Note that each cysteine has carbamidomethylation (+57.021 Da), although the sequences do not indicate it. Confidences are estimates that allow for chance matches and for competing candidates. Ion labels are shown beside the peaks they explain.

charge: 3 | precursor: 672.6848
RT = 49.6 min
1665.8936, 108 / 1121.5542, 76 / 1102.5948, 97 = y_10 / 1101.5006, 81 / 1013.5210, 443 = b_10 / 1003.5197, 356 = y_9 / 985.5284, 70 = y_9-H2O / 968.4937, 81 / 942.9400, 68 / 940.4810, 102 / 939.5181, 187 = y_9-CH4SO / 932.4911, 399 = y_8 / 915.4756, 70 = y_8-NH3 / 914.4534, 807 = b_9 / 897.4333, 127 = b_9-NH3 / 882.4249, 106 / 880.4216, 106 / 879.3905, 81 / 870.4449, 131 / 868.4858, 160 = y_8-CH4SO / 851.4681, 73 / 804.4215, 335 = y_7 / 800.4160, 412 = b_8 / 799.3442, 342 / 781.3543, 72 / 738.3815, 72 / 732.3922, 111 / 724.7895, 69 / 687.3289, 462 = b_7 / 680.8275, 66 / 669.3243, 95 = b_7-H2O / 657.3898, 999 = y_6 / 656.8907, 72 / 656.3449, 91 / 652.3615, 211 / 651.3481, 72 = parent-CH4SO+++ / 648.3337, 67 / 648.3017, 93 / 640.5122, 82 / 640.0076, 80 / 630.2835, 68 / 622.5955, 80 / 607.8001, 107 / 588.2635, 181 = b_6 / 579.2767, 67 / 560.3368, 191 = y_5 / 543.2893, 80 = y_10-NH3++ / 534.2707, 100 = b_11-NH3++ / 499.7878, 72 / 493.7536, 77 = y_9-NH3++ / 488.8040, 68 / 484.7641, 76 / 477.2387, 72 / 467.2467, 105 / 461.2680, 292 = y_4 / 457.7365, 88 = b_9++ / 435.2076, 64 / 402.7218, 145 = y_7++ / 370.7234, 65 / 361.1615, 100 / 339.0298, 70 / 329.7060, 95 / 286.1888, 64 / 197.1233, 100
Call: GKGDETVLNVAQM[+15.9949]PVLSNK - 99%
PTMs: oxidation on M13
Formula: C85H146N24O30S
Calculated monoisotopic mass: 2015.0357 Da
Mass error: -1.6 ppm
Matched intensity: 63%
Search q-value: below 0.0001

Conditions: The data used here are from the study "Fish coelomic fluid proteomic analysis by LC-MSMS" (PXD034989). Digestion of the proteins employed trypsin. Acquisition was done on timsTOF Pro.